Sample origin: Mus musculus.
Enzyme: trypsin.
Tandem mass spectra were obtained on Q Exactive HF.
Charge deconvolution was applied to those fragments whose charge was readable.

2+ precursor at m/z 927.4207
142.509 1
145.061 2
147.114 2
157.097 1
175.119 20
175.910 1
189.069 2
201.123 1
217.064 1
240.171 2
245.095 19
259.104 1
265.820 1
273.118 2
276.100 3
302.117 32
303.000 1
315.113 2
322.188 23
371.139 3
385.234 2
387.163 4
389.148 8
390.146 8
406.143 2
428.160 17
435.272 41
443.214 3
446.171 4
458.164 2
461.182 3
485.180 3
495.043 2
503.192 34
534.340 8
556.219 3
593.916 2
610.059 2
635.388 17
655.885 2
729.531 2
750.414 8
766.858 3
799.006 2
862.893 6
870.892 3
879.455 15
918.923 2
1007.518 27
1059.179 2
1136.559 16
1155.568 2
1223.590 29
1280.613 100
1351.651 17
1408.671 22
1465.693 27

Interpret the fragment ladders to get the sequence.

A neutral mass of 1852.827 Da follows from the precursor at m/z 927.4207 with charge 2+.

y ions, from the C-terminus, starting at water plus a proton (19.018):
y1 175.119: +156.101 = R
y2 322.188: +147.069 = F
y3 435.272: +113.084 = L/I
y4 534.340: +99.068 = V
y5 635.388: +101.048 = T
y6 750.414: +115.026 = D
y7 879.455: +129.041 = E
y8 1007.518: +128.063 = Q
y9 1136.559: +129.041 = E
y10 1223.590: +87.031 = S
y11 1280.613: +57.023 = G
y12 1351.651: +71.038 = A
y13 1408.671: +57.020 = G
y14 1465.693: +57.022 = G
MH+ minus the last y ion: 388.14 = residues not identified by this step

b series, read from the N-terminus, beginning at a proton (1.007):
b2 245.095: +244.088 = a mass that would fit D + E, or M(+15.99) + P
b3 302.117: +57.022 = G
b4 389.148: +87.031 = S
b5 446.171: +57.023 = G
b6 503.192: +57.021 = G

Result: (244.088 Da)GSGGAGSEQEDTVLFR, incomplete where a mass is shown. L stands for leucine or isoleucine, which have the same mass.

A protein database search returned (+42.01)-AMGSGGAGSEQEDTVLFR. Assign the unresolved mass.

Gap 244.088 -> (+42.01)-AM (244.088)
The peptide's calculated mass is 1852.826 Da.

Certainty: 99%
Fragment matches: {"y(1)": 175.119, "y(2)": 322.188, "y(3)": 435.272, "y(4)": 534.340, "y(5)": 635.388, "y(6)": 750.414, "y(7)": 879.455, "y(8)": 1007.518, "y(9)": 1136.559, "y(10)": 1223.590, "y(11)": 1280.613, "y(12)": 1351.651, "y(13)": 1408.671, "y(14)": 1465.693, "y(17)^2+": 870.892, "b(2)": 245.095, "b(3)": 302.117, "b(4)": 389.148, "b(5)": 446.171, "b(6)": 503.192, "b(4)-18": 371.139, "b(5)-18": 428.160, "b(6)-18": 485.180, "b(7)-18": 556.219, "GS internal": 145.061, "MG internal": 189.069, "TV internal": 201.123, "GSGG internal": 259.104, "SGGA internal": 273.118, "MGS internal": 276.100}